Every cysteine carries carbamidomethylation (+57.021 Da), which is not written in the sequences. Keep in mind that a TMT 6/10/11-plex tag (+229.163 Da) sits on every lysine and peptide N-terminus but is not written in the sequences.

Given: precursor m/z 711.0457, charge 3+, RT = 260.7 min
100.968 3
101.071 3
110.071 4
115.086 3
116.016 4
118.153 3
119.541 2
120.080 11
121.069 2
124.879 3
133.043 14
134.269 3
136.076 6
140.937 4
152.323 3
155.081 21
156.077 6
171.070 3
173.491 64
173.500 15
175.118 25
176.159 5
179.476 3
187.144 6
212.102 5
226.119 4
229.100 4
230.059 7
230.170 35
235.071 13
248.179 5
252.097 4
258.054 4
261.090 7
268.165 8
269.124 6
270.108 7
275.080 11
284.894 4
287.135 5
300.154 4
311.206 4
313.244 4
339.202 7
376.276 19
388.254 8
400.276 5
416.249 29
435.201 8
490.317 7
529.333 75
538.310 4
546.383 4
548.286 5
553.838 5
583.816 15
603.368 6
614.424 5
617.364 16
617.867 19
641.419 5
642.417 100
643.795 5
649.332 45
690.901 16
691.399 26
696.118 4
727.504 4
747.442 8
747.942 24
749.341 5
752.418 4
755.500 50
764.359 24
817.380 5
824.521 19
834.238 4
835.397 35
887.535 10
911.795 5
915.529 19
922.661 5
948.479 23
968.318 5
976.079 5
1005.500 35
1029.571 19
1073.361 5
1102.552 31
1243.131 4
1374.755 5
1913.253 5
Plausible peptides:
1. WLLLCNPGLADTIMER: 0.99
Chemical formula: C92[13C]4H156N23[15N]O26S2
Precursor error: -0.7 ppm
Intensity explained: 59%
Bond coverage: 14 of 15
Precursor neutral mass: 2130.115 Da
Assignments: 133.043 is imm(C(cam)) | 155.081 is int(PG) | 175.118 is y(1) | 212.102 is int(NP) | 230.170 is tag ion | 261.090 is int(ME) | 268.165 is int(PGL) | 269.124 is int(NPG) | 275.080 is int(CN) | 287.135 is y(2)-NH3 | 300.154 is int(LAD) | 339.202 is int(PGLA) | 388.254 is a(1) | 416.249 is b(1) | 435.201 is y(3) | 529.333 is b(2) | 548.286 is y(4) | 614.424 is a(3) | 642.417 is b(3) | 649.332 is y(5) | 727.504 is a(4) | 755.500 is b(4) | 764.359 is y(6) | 817.380 is y(7)-H2O | 835.397 is y(7) | 887.535 is a(5) | 915.529 is b(5) | 948.479 is y(8) | 1005.500 is y(9) | 1029.571 is b(6) | 1102.552 is y(10)

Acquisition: Sample species: Sus scrofa domesticus. enzyme=trypsin. Fragmentation was carried out by HCD, with Orbitrap Fusion as the instrument.